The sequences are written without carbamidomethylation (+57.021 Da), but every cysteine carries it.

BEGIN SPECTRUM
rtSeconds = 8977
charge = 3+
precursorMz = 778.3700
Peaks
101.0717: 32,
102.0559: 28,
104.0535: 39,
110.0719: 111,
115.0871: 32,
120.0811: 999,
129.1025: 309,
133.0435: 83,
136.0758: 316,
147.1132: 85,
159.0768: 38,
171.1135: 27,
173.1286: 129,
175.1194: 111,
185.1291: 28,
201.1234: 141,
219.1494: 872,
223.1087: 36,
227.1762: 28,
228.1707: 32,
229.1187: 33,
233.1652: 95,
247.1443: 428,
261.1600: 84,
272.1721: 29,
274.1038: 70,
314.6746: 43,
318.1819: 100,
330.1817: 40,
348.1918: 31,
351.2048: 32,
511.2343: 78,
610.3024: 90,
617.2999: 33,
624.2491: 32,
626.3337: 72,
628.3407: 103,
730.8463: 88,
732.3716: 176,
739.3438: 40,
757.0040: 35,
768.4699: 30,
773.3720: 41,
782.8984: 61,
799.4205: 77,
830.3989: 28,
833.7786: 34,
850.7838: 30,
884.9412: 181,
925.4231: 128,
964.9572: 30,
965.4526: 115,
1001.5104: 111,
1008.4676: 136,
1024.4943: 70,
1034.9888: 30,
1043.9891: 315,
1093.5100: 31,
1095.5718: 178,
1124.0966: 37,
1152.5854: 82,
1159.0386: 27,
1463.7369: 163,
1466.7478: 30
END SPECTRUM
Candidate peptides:
1) FVASCGFTPDVKVWEVCFGK 90%
Modifications: only the fixed ones | Theoretical neutral mass: 2332.1020 Da | Intensity explained: 68% | Cleavages seen: 15 of 19 | Stretches of unproven order: F1-V2, G6-F7, P9-D10, F18-G19
Assignments: 120.0811 (immonium F); 219.1494 (a2); 247.1443 (b2); 1043.9891 (y18++); 129.1025 (y1-H2O); 884.9412 (y15++); 732.3716 (y12++); 1463.7369 (y12); 201.1234 (int(EV-CO)); 1008.4676 (y17++); 925.4231 (y7); 318.1819 (b3); 610.3024 (y5); 147.1132 (y1); 133.0435 (immonium C(cam)); 1152.5854 (y9); 511.2343 (y4); 626.3337 (y10++); 1024.4943 (y8); 782.8984 (y13++); 739.3438 (y6); 159.0768 (int(AS)); 229.1187 (int(EV)); 228.1707 (int(VK)); 351.2048 (y3); 964.9572 (y16++); 1034.9888 (y18-H2O++); 102.0559 (immonium E); 171.1135 (int(VA))

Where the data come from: The sample was obtained from Homo sapiens. Sample conditions: strain: K562; material: nuclear fraction; extract: total protein; method: nanoLC-MS/MS Q Exactive Plus, data-dependent. enzyme=trypsin. Fragmentation used: HCD.